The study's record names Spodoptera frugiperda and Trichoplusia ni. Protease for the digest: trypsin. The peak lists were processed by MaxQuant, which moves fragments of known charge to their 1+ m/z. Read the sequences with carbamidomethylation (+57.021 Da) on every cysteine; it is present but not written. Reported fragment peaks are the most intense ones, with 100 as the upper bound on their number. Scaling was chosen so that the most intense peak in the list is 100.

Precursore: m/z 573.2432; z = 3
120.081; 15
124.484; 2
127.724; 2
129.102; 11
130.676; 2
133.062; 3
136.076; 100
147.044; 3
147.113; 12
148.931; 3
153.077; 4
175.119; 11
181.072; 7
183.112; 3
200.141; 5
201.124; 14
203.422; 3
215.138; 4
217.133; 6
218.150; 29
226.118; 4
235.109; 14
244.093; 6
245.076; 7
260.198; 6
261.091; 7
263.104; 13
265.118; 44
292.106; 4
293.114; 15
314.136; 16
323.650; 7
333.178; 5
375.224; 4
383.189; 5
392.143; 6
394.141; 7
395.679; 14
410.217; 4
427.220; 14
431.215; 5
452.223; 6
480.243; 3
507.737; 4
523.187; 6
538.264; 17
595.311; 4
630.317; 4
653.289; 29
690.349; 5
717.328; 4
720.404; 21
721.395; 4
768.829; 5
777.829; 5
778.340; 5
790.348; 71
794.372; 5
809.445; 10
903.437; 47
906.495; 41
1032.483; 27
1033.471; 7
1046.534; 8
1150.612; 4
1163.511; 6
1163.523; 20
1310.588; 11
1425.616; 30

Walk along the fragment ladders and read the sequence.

A neutral mass of 1716.708 Da follows from the precursor at m/z 573.2432 with charge 3+.

y series read C-terminus first; origin at water plus a proton (19.018):
y1 175.119: +156.101 = R
y ion 538.264: +363.145 = a gap, left open
y ion 653.289: +115.025 = D
y ion 790.348: +137.059 = H
y ion 903.437: +113.089 = L/I
y ion 1032.483: +129.046 = E
y ion 1163.511: +131.028 = M
y ion 1310.588: +147.077 = F
y ion 1425.616: +115.028 = D
MH+ minus the last y ion: 292.10 = perhaps E + Y (order unknown)

These singly charged ions give only part of the sequence: [gap 292.10]DFMELHD[gap 363.145]R. I and L are not distinguished.

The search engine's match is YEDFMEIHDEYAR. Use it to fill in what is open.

292.10: YE, 292.106 by calculation
363.145: EYA, 363.143 by calculation
The peptide's calculated mass is 1716.709 Da.

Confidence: 0.99
Fragment matches:
- 175.12: y(1)
- 538.26: y(4)
- 653.29: y(5)
- 790.35: y(6)
- 395.68: y(6)++
- 903.44: y(7)
- 452.22: y(7)++
- 1032.48: y(8)
- 1163.51: y(9)
- 1310.59: y(10)
- 1425.62: y(11)
- 777.83: y(12)++
- 293.11: b(2)
- 507.74: y(8)-H2O++
- 768.83: y(12)-H2O++
- 265.12: a(2)
- 235.11: internal YA
- 245.08: internal ED
- 261.09: internal ME
- 263.10: internal DF
- 392.14: internal EDF
- 394.14: internal DFM
- 523.19: internal EDFM
- 120.08: immonium F
- 136.08: immonium Y